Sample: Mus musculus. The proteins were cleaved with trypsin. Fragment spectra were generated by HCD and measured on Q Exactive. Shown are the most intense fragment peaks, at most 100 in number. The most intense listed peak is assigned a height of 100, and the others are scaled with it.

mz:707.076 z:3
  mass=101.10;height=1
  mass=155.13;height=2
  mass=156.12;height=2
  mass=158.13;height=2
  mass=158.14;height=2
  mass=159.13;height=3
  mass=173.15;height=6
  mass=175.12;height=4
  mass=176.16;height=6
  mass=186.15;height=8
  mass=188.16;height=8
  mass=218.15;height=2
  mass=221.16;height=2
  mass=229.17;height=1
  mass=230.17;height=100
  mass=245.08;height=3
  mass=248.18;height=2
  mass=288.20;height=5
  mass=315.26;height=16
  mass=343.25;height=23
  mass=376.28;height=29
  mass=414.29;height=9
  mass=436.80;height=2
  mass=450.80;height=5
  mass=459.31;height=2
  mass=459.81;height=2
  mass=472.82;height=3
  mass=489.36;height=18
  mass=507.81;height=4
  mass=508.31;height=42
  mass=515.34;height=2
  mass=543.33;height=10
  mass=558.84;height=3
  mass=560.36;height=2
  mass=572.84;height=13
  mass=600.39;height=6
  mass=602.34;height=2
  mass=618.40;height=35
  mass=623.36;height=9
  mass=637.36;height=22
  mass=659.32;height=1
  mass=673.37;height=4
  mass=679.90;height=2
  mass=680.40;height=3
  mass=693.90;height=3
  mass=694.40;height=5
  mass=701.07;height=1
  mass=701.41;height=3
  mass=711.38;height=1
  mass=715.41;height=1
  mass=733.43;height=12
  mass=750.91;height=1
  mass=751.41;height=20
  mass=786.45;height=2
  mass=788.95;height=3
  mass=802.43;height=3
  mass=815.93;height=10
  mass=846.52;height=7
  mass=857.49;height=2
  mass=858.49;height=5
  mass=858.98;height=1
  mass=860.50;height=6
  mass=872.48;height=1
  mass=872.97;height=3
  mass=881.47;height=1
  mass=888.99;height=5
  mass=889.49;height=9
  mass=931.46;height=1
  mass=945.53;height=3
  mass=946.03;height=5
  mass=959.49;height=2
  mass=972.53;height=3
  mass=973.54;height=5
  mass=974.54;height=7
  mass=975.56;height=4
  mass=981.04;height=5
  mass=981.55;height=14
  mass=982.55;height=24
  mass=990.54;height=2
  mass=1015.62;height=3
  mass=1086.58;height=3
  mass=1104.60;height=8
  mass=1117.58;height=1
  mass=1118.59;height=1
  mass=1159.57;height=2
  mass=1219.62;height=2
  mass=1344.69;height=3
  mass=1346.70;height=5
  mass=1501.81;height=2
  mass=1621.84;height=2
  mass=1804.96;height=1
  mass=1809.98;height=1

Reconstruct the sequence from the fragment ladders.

The precursor, m/z 707.076 with charge state 3+, has neutral mass 2118.206 Da.

y ions, from the C-terminus, starting at water plus a proton (19.018):
y1 376.28: +357.26 = K(+229.16)
y2 489.36: +113.08 = L/I
y3 618.40: +129.04 = tentatively E
y4 733.43: +115.03 = D
y5 846.52: +113.09 = L/I
y6 975.56: +129.04 = E
y7 1104.60: +129.04 = E
y8 1219.62: +115.02 = D
Delta mass, final y ion to intact peptide (MH+): 899.59 = an unassigned stretch

Starting from a proton (1.007), the b series reads from the N-terminus:
b1 343.25: +342.24 = L/I with the terminal +229.16
b2 414.29: +71.04 = A
b3 543.33: +129.04 = E
b5 1015.62: +472.29 = maybe D + K(+229.16); order not shown
b? 1501.81: +486.19 = an unassigned stretch
Beyond the last b ion, up to the whole peptide (MH+, less water): 599.39 = an unassigned stretch

Given the precursor mass, the b ion at 543.33 and the y ion at 1219.62 break bonds that are 357.27 apart: K(+229.16)

What the steps support is [TMT6plex]-LAEK[TMT6plex]DEELD<129.04>LK[TMT6plex]; they leave the rest open. Any L could be I.

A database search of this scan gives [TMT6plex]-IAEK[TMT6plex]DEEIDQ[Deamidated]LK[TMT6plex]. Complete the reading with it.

Q[Deamidated] accounts for the 129.04 gap (calc. 129.043).
The peptide's calculated mass is 2118.203 Da.

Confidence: 99%
Explained peaks: 230.17: tag ion | 508.31: b5(2+) | 618.40: y3 | 376.28: y1 | 343.25: b1 | 637.36: b7(2+) | 751.41: b9(2+) | 489.36: y2 | 315.26: a1 | 572.84: b6(2+) | 733.43: y4 | 543.33: b3 | 815.93: b10(2+) | 889.49: y11(2+) 13C | 414.29: b2 | 1104.60: y7 | 846.52: y5 | 600.39: y3-H2O | 450.80: b4(2+) | 888.99: y11(2+) | 694.40: b8(2+) 13C | 673.37: int AEK[TMT6plex]D | 975.56: y6 | 1086.58: y7-H2O | 693.90: b8(2+) | 788.95: y9(2+) | 1015.62: b5 | 245.08: int DE | 701.41: precursor-H2O(3+) 13C | 515.34: a3 | 602.34: int EK[TMT6plex]D | 1219.62: y8 | 1501.81: b9 | 701.07: precursor-H2O(3+) | 715.41: y4-H2O | 872.48: b11(2+)